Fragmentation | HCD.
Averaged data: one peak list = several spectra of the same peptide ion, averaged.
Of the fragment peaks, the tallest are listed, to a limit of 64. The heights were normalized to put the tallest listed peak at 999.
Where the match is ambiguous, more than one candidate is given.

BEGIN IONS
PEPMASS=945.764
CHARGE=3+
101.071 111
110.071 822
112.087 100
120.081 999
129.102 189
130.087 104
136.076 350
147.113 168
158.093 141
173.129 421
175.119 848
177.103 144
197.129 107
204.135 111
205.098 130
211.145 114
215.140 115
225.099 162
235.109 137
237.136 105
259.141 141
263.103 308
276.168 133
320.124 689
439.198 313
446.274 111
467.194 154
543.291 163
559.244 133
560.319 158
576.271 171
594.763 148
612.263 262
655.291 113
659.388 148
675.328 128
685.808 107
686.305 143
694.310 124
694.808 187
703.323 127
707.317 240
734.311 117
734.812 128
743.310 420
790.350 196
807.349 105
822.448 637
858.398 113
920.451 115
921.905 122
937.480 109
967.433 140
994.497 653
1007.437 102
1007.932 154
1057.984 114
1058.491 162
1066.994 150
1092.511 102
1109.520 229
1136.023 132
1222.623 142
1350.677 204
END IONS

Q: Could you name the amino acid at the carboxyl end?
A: Arginine, i.e. R.

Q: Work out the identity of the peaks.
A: 101.071: immonium Q; 110.071: immonium H; 112.087: immonium R-NH3; 120.081: immonium F; 136.076: immonium Y; 158.093: y1-NH3; 175.119: y1; 177.103: int. GF-CO; 205.098: int. GF; 225.099: int. HS; 235.109: a2; 237.136: int. VH; 259.141: y2-NH3; 263.103: b2; 276.168: y2; 320.124: b3; 439.198: a4; 446.274: y4; 467.194: b4; 543.291: y5-NH3; 560.319: y5; 659.388: y6; 675.328: a6; 703.323: b6; 734.311: b14-H2O(2+); 734.812: b14-H2O(2+)+i; 743.310: b14(2+); 790.350: b7; 807.349: b15(2+); 822.448: y7; 858.398: y24(3+); 920.451: y8-NH3; 937.480: y8; 994.497: y9; 1007.437: b19(2+); 1007.932: b19(2+)+i; 1057.984: y20-H2O(2+); 1058.491: y20-NH3(2+); 1066.994: y20(2+); 1092.511: y10-NH3; 1109.520: y10; 1222.623: y11; 1350.677: y12

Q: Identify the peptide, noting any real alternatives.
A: FDGFVHSIGFAPGDQLDGDYVNAVTR with a potassium ion in place of a proton (+37.956 Da); the site is not settled
ID confidence: 0.99